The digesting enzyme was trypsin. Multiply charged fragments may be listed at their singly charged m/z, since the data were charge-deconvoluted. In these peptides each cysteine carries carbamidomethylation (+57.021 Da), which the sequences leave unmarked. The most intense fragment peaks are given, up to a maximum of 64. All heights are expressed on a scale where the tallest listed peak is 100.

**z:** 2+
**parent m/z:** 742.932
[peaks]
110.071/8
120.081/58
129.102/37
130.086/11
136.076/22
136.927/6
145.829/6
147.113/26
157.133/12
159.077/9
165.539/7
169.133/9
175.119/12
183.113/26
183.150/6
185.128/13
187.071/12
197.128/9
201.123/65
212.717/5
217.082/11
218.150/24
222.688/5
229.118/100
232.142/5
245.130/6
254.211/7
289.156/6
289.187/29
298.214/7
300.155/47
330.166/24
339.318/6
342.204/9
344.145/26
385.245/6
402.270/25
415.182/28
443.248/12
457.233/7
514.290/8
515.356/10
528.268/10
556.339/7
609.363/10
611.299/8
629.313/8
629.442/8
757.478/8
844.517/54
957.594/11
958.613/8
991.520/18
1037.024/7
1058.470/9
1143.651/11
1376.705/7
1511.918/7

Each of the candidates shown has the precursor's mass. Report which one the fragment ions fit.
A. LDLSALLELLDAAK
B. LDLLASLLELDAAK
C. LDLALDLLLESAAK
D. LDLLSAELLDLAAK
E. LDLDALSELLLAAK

Candidate E. Matches (b and y ions) = 6 for A, 6 for B, 7 for C, 7 for D and 13 for E.

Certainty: very strong
Labelled peaks:
y1-H2O	129.102
y1-NH3	130.086
y1	147.113
int(AL-CO)	157.133
int(DA-CO)	159.077
int(AL)	185.128
int(DA)	187.071
a2	201.123
int(SE)	217.082
y2	218.150
b2	229.118
y3	289.187
int(LLA)	298.214
int(LDA)	300.155
int(LSE)	330.166
b3	342.204
int(DLD)	344.145
y4-NH3	385.245
y4	402.270
int(DLDA)	415.182
int(LSEL)	443.248
b4	457.233
y5	515.356
b5	528.268
y7	757.478
y8	844.517
y9	957.594
y11	1143.651